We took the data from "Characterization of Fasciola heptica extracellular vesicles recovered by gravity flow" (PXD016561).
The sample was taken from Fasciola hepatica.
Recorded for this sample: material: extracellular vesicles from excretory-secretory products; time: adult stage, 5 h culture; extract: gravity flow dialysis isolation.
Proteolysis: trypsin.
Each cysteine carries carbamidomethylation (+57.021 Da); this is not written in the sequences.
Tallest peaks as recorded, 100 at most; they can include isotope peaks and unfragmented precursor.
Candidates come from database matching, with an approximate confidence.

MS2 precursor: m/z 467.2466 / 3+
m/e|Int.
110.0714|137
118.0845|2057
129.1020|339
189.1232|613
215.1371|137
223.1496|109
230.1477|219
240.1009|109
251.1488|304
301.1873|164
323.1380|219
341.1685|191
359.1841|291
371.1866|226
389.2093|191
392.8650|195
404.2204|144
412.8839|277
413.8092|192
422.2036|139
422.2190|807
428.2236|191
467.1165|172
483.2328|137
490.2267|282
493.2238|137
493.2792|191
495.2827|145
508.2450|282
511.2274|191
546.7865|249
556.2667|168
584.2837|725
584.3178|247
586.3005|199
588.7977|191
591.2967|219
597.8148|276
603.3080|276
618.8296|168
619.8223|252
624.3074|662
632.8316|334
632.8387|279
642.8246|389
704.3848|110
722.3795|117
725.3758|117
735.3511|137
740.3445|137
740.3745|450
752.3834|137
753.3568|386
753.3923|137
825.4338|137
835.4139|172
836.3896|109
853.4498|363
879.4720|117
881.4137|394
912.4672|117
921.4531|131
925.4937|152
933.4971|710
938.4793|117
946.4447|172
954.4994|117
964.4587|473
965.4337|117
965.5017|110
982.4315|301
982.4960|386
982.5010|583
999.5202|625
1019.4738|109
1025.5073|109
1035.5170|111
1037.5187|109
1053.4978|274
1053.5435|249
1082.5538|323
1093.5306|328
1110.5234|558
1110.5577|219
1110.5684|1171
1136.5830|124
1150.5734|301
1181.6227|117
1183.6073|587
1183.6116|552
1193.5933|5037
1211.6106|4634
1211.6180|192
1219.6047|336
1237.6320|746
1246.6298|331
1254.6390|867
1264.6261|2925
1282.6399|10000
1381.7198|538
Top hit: TKEMLHLEQTAV
Confidence: 99%
Modifications: none | Theoretical neutral mass: 1398.7177 Da | Intensity explained: 62% | Protein's organism: Fasciola hepatica
Interpreted peaks: 110.0714 imm H | 118.0845 y1 | 189.1232 y2 | 230.1477 b2 | 251.1488 internal LH | 359.1841 b3 | 483.2328 b8-NH3++ | 490.2267 b4 | 508.2450 internal HLEQ | 511.2274 internal EMLH | 546.7865 b9-H2O++ | 586.3005 b5-NH3 | 603.3080 b5 | 632.8316 b11-H2O++ | 722.3795 b6-H2O | 740.3745 b6 | 853.4498 b7 | 954.4994 a8 | 982.5010 b8 | 1082.5538 a9 | 1093.5306 b9-NH3 | 1110.5577 b9 | 1183.6073 a10 | 1193.5933 b10-H2O | 1211.6106 b10 | 1254.6390 a11 | 1264.6261 b11-H2O | 1282.6399 b11